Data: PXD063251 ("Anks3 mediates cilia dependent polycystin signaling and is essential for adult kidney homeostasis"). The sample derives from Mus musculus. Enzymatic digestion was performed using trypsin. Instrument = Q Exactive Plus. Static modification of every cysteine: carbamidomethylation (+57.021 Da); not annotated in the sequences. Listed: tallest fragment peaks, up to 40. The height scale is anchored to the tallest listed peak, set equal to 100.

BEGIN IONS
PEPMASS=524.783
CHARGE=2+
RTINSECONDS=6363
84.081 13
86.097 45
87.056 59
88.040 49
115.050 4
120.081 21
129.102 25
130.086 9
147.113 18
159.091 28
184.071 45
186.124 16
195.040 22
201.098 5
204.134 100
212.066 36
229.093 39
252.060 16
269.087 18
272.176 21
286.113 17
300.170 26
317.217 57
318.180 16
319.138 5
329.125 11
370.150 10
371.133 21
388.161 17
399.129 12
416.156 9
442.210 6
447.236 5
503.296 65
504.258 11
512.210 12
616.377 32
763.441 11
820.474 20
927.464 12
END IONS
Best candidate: NNGFIWIGK - near certain, 99%
Modified residues: none
Formula: C50H73N13O12
Matched intensity: 76%
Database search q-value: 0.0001
Protein's organism: Mus musculus
Neutral mass: 1047.551 Da
Peak assignments: 204.134 = y2, 503.296 = y4, 87.056 = a1, 317.217 = y3, 86.097 = imm. L/I, 229.093 = b2, 212.066 = b2-NH3, 616.377 = y5, 159.091 = imm. W, 300.170 = internal IW, 129.102 = y1-H2O, 120.081 = imm. F, 272.176 = internal IW-CO, 820.474 = y7, 147.113 = y1, 269.087 = b3-NH3, 286.113 = b3, 186.124 = y2-H2O, 318.180 = internal GFI, 84.081 = imm. K-NH3, 504.258 = internal GFIW, 763.441 = y6, 130.086 = y1-NH3, 416.156 = b4-NH3, 201.098 = a2, 447.236 = internal FIW, 319.138 = internal NGF